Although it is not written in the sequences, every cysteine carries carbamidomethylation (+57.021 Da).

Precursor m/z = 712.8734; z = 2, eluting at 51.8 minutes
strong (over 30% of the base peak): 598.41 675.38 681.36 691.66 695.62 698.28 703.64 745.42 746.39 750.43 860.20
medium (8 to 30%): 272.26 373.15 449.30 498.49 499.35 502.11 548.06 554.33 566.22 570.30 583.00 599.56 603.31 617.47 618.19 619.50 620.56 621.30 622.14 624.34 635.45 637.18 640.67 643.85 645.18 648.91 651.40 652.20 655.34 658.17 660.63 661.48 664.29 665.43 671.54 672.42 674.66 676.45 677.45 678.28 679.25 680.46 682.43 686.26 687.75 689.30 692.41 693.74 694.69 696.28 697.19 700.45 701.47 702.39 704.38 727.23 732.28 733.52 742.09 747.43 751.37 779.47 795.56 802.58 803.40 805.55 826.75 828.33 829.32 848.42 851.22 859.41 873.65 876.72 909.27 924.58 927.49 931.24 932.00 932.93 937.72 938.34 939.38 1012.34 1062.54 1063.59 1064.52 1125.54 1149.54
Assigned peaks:
- y7, 675.38
- y8 +A, 746.39
- y9 +L, 859.41
- y11 +GF, 1063.59
- b5, 566.22
- b6 +L, 679.25
- b7 +A, 750.43
- y4-NH3, 373.15
- precursor-H2O++, 703.64
- y7 isotope, 676.45
- y8 isotope, 747.43
- b7 isotope, 751.37
- y11 isotope, 1064.52
First choice: M[+15.9949]LTGFLAPTSGSAR
Reliability: 0.90
Molecular formula: C61H101N17O20S | Intensity explained: 25% | Bond coverage: 4 of 13 | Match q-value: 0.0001 | Precursor neutral mass: 1423.732 Da | Residues the ladder does not order: M1-T3, G4-F5, P8-R14

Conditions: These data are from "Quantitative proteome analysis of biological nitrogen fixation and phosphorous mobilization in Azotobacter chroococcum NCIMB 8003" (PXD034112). Experimental condition: organism: Azotobacter chroococcum; strain: NCIMB 8003; material: cells. The protease here was trypsin. Instrument: Orbitrap Fusion; fragmentation: CID. The fragment scans are low resolution (about ±0.5 m/z).